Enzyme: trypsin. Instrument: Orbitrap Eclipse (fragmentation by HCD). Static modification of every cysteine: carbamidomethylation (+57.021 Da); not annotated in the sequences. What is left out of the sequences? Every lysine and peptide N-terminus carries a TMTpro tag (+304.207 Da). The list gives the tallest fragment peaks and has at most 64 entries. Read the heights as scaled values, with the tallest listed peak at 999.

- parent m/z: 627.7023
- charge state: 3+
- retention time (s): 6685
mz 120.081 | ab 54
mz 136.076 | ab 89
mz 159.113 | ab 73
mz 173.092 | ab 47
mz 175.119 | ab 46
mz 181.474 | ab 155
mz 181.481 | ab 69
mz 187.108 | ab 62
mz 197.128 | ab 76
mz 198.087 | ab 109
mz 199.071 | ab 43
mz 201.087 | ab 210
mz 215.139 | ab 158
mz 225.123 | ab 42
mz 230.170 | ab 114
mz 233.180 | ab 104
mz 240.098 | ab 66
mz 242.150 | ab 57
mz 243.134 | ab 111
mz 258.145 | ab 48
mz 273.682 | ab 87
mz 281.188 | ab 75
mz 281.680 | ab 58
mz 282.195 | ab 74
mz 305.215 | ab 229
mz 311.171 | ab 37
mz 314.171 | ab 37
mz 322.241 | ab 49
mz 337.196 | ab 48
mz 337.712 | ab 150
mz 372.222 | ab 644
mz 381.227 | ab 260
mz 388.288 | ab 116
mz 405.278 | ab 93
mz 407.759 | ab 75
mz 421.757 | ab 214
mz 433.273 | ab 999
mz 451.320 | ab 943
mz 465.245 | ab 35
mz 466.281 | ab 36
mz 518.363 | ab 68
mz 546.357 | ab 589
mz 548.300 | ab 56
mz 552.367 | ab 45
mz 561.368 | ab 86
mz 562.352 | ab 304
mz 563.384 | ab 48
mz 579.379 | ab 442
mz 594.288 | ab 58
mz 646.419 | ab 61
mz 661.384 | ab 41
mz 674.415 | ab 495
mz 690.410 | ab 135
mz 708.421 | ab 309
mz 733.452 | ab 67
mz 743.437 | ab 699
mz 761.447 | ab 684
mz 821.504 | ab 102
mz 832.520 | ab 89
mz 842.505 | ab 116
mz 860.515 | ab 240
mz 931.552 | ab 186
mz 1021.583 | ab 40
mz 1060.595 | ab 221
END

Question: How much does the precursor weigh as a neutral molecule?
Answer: 1880.085 Da [(m/z − 1.00728) × 3].

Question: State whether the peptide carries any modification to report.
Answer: No.

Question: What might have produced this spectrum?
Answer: QLQSVAELEQK
ID confidence: firm

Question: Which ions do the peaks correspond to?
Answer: 159.11 is int(SV-CO) | 173.09 is int(AE-CO) | 187.11 is int(SV) | 201.09 is int(AE) | 215.14 is int(EL-CO) | 225.12 is int(EL-H2O) | 242.15 is int(LQ) | 243.13 is int(EL) | 258.15 is int(SVA) | 281.68 is y2-NH3++ | 305.22 is intact tag | 314.17 is int(AEL) | 405.28 is a1 | 433.27 is b1 | 451.32 is y1 | 518.36 is a2 | 546.36 is b2 | 561.37 is y2-H2O | 562.35 is y2-NH3 | 579.38 is y2 | 646.42 is a3 | 674.42 is b3 | 690.41 is y3-H2O | 708.42 is y3 | 733.45 is a4 | 743.44 is b4-H2O | 761.45 is b4 | 821.50 is y4 | 832.52 is a5 | 842.51 is b5-H2O | 860.52 is b5 | 931.55 is b6 | 1021.58 is y6 | 1060.60 is b7

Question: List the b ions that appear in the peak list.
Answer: b1, b2, b3, b4, b5, b6 and b7.

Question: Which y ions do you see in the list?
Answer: y1, y2, y3, y4 and y6.

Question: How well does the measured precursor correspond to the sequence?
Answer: Computed m/z 627.7028, giving -0.7 ppm error.

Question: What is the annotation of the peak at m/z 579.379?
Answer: The ion observed at m/z 579.379 is y2. It represents the last 2 residues (QK), charge 1+.